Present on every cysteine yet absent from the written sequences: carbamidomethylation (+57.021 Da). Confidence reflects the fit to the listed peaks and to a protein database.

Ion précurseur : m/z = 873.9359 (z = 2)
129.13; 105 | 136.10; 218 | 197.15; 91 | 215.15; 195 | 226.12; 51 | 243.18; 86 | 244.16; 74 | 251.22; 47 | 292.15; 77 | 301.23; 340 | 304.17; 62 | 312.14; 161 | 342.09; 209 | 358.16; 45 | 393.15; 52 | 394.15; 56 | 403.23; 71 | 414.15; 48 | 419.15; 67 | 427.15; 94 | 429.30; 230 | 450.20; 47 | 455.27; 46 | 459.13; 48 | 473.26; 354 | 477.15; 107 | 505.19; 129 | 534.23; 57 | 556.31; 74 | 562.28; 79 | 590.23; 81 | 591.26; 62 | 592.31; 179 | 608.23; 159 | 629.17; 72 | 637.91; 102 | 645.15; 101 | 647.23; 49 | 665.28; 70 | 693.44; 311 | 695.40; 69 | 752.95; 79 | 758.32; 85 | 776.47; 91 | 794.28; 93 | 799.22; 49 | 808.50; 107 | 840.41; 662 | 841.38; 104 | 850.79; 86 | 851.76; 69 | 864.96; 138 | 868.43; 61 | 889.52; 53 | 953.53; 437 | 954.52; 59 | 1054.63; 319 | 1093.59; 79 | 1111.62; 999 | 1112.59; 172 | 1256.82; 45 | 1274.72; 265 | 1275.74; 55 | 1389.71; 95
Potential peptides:
  [Formyl]-LTDDYGTIFTYKGPK, leaning
  LT[Formyl]DDYGTIFTYKGPK, doubtful
Too few site-determining ions to place the modification firmly.
Neutral mass: 1745.857 Da
Ion assignments (top candidate): 244.16 (y2), 301.23 (y3), 429.30 (y4), 592.31 (y5), 693.44 (y6), 840.41 (y7), 953.53 (y8), 1054.63 (y9), 1111.62 (y10), 556.31 (y10²⁺), 1274.72 (y11), 637.91 (y11²⁺), 1389.71 (y12), 695.40 (y12²⁺), 752.95 (y13²⁺), 243.18 (b2), 358.16 (b3), 473.26 (b4), 794.28 (b7), 129.13 (y1-H2O), 1093.59 (y10-H2O), 1256.82 (y11-H2O), 455.27 (b4-H2O), 776.47 (b7-H2O), 889.52 (b8-H2O), 215.15 (a2), 608.23 (a5), 665.28 (a6), 864.96 (prec-H2O²⁺), 136.10 (Y immonium), 841.38 (y7 iso1), 954.52 (y8 iso1), 1112.59 (y10 iso1), 1275.74 (y11 iso1)

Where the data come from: Taxonomy: Sus scrofa domesticus. Experimental condition: strain: Duroc; material: seminal plasma extracellular vesicles; method: nano-LC C18, Orbitrap Fusion Lumos, positive mode, data-dependent acquisition. enzyme=trypsin. The technique used to fragment the peptides was HCD. Fragment m/z values are accurate only to about 0.5.